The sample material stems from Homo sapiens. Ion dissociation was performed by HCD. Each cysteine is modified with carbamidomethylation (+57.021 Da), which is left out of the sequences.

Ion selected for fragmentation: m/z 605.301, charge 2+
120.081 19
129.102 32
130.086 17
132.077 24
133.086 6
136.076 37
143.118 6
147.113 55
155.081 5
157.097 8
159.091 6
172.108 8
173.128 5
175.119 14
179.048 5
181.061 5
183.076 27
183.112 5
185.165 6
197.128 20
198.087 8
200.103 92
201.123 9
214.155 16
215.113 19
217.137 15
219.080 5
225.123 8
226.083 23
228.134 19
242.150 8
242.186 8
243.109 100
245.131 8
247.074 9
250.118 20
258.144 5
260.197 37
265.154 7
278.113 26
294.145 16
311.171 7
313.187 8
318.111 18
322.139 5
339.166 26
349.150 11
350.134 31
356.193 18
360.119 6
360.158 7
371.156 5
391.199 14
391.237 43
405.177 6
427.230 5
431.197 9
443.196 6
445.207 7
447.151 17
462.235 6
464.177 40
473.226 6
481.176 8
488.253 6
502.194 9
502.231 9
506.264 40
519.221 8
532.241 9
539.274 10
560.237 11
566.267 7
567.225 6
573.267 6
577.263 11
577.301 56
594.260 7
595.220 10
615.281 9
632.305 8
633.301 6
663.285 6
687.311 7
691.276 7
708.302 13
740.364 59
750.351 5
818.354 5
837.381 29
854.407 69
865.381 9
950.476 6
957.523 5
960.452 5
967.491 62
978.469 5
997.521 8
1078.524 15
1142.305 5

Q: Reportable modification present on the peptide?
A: Yes. To report: carbamylation on the N-terminus.

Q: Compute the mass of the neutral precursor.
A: 1208.587 Da, from (m/z − 1.00728) × 2.

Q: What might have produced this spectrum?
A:
1. [Carbamyl]-AQLNYADMLK (prob. 0.99)

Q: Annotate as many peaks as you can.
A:
| m/z | ion |
|---|---|
| 129.10 | y1-H2O+ |
| 130.09 | y1-NH3+ |
| 136.08 | imm Y |
| 147.11 | y1+ |
| 214.16 | QL-CO internal |
| 215.11 | a2+ |
| 217.14 | ML-CO internal |
| 219.08 | DM-CO internal |
| 226.08 | b2-NH3+ |
| 228.13 | LN internal |
| 242.15 | QL internal |
| 242.19 | y2-H2O+ |
| 243.11 | b2+ |
| 245.13 | ML internal |
| 247.07 | DM internal |
| 250.12 | NY-CO internal |
| 260.20 | y2+ |
| 278.11 | NY internal |
| 318.11 | ADM internal |
| 339.17 | b3-NH3+ |
| 349.15 | NYA internal |
| 350.13 | YAD internal |
| 356.19 | b3+ |
| 360.16 | DML internal |
| 391.20 | LNY internal |
| 391.24 | y3+ |
| 431.20 | ADML internal |
| 462.24 | LNYA internal |
| 464.18 | NYAD internal |
| 481.18 | YADM internal |
| 488.25 | y4-H2O+ |
| 506.26 | y4+ |
| 539.27 | y9-H2O++ |
| 577.30 | y5+ |
| 633.30 | b5+ |
| 687.31 | b6-NH3+ |
| 740.36 | y6+ |
| 837.38 | y7-NH3+ |
| 854.41 | y7+ |
| 967.49 | y8+ |
| 1078.52 | y9-NH3+ |

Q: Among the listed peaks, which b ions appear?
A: b2, b3 and b5.

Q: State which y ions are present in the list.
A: y1, y2, y3, y4, y5, y6, y7 and y8.

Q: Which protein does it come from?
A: Cytoplasmic dynein 1 heavy chain 1 (DYNC1H1, Q14204), residues 3398 to 3407.